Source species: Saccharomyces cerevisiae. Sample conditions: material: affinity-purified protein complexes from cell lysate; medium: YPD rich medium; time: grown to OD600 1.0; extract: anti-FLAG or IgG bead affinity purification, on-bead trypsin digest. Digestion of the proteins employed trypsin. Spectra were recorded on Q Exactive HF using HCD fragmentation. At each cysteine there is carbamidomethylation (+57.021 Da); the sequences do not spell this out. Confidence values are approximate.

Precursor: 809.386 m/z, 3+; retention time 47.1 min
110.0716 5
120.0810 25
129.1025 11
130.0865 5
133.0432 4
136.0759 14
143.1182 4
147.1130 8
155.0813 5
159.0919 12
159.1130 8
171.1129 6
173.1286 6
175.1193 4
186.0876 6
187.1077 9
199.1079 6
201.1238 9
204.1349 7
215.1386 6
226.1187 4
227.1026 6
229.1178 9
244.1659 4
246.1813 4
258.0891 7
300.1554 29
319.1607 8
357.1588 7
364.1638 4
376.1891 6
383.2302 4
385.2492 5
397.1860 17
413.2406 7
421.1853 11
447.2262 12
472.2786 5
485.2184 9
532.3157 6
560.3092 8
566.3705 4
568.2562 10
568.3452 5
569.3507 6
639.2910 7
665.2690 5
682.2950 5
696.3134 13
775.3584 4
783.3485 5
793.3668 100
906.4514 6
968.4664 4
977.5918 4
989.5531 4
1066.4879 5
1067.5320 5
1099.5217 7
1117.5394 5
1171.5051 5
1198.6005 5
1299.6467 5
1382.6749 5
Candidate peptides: {"LDALFPCVQGGTTCIPGAFGCGK": "fairly high, 90%"}
Molecular formula: C105H164N28O32S3
Calculated mass: 2425.1229 Da
Cleavages seen: 14 of 22
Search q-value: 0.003
Protein: V-type proton ATPase catalytic subunit A (VMA1, P17255)
Protein positions: 241-263
Residues whose order the peaks leave open: L1-D2, P6-T13
Peak annotations: 120.0810 (immonium F), 129.1025 (y1-H2O+), 130.0865 (y1-NH3+), 133.0432 (immonium C(cam)), 147.1130 (y1+), 155.0813 (int PG), 186.0876 (int QG), 187.1077 (y2-NH3+), 201.1238 (a2+), 204.1349 (y2+), 226.1187 (int PGA), 229.1178 (b2+), 258.0891 (int PC), 300.1554 (b3+), 357.1588 (int PCV), 364.1638 (y3+), 397.1860 (y8++), 413.2406 (b4+), 421.1853 (y4+), 447.2262 (int DALF), 485.2184 (int PCVQ), 532.3157 (a5+), 560.3092 (b5+), 568.2562 (y5+), 639.2910 (y6+), 696.3134 (y7+), 793.3668 (y8+), 906.4514 (y9+), 1066.4879 (y10+), 1099.5217 (y21++)